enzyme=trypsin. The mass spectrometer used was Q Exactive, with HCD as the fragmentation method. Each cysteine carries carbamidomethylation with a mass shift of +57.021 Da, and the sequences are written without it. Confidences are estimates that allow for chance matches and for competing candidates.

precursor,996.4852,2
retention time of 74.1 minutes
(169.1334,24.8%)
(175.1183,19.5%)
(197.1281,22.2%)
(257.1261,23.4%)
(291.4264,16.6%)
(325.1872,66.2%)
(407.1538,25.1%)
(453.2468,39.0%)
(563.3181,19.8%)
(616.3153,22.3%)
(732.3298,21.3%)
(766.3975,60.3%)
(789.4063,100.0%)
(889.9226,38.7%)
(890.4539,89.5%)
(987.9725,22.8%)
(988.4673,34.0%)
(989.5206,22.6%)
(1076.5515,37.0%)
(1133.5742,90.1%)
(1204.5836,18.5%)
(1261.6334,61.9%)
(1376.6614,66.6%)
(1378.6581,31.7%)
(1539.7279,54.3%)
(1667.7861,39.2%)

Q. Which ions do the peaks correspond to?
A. [(175.1183, "y1"), (563.3181, "y5"), (789.4063, "y7"), (890.4539, "y8"), (989.5206, "y9"), (1076.5515, "y10"), (1133.5742, "y11"), (1261.6334, "y12"), (1376.6614, "y13"), (1539.7279, "y14"), (1667.7861, "y15"), (197.1281, "b2"), (325.1872, "b3"), (453.2468, "b4"), (616.3153, "b5"), (889.9226, "y16-NH3^2"), (169.1334, "a2"), (987.9725, "precursor-NH3^2"), (257.1261, "internal QQ"), (407.1538, "internal QYD"), (988.4673, "precursor-NH3^2 iso1")]

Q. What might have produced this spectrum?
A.
#1 PVQQYDQGSVTPETTVSR [confident, 99%]